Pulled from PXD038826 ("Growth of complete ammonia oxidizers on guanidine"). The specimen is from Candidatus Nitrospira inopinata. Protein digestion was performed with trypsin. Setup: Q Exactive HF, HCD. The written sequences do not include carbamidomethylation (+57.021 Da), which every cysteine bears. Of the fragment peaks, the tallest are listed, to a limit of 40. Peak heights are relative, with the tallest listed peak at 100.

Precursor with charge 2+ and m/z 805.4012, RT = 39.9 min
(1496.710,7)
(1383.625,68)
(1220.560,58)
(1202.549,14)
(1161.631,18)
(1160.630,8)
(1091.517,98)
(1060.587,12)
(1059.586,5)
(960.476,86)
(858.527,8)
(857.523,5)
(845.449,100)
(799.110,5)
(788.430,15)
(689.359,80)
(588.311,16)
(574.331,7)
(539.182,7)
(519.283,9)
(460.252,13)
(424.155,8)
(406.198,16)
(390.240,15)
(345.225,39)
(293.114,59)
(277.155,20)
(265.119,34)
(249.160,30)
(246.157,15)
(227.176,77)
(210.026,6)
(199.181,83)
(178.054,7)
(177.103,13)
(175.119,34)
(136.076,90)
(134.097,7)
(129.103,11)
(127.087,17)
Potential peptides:
  ILYEMDGVTQDVAR - confident, 99%
Formula: C69H112N18O24S | Calculated mass: 1608.7818 Da | Mass error: +3.8 ppm | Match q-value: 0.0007 | Source protein: Large ribosomal subunit protein uL16 (rplP, A0A0S4KQR9) | Position in protein: 102-115 | Protein's organism: Candidatus Nitrospira | Neutral mass: 1608.788 Da | Residues whose order the peaks leave open: none
Peak labels: 136.076 = imm(Y); 175.119 = y1; 199.181 = a2; 227.176 = b2; 246.157 = y2; 249.160 = internal-LY-CO; 265.119 = internal-YE-CO; 277.155 = internal-LY; 293.114 = internal-YE; 345.225 = y3; 390.240 = b3; 406.198 = internal-LYE; 424.155 = internal-YEM; 460.252 = y4; 519.283 = b4; 539.182 = internal-YEMD; 588.311 = y5; 689.359 = y6; 788.430 = y7; 845.449 = y8; 960.476 = y9; 1091.517 = y10; 1202.549 = y11-H2O; 1220.560 = y11; 1383.625 = y12; 1496.710 = y13